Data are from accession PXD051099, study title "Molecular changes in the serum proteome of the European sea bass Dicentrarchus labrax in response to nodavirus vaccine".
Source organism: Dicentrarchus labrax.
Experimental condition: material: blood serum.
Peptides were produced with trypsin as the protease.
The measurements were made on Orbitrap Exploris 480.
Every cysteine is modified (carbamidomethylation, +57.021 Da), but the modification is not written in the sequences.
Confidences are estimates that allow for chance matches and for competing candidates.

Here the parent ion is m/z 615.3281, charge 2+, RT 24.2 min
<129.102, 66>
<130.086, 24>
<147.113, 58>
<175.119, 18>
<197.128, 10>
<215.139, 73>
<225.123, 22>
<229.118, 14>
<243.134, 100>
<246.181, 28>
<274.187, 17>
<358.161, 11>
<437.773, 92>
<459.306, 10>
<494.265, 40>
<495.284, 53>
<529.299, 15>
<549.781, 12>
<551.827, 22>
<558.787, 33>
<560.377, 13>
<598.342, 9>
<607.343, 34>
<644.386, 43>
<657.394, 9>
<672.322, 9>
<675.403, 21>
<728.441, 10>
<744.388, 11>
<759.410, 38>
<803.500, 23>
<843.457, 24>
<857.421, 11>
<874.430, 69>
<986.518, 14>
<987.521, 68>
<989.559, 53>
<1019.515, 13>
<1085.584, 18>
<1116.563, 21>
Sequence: IEIDDGQGRVK, probability 99%
Modifications: none
Molecular formula: C51H88N16O19
Error: +0.4 ppm
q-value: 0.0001
Protein match: C3/C5 convertase (LOC127363596, A0A8C4EH92)
Taxon: Dicentrarchus labrax
Order not shown by the fragments: G6-Q7, G8-R9
Marked peaks:
- 147.11: y1
- 246.18: y2
- 459.31: y4
- 644.39: y6
- 759.41: y7
- 874.43: y8
- 987.52: y9
- 494.27: y9^2
- 1116.56: y10
- 558.79: y10^2
- 243.13: b2
- 129.10: y1-H2O
- 130.09: y1-NH3
- 549.78: y10-H2O^2
- 225.12: b2-H2O
- 215.14: a2
- 229.12: int. ID
- 358.16: int. EID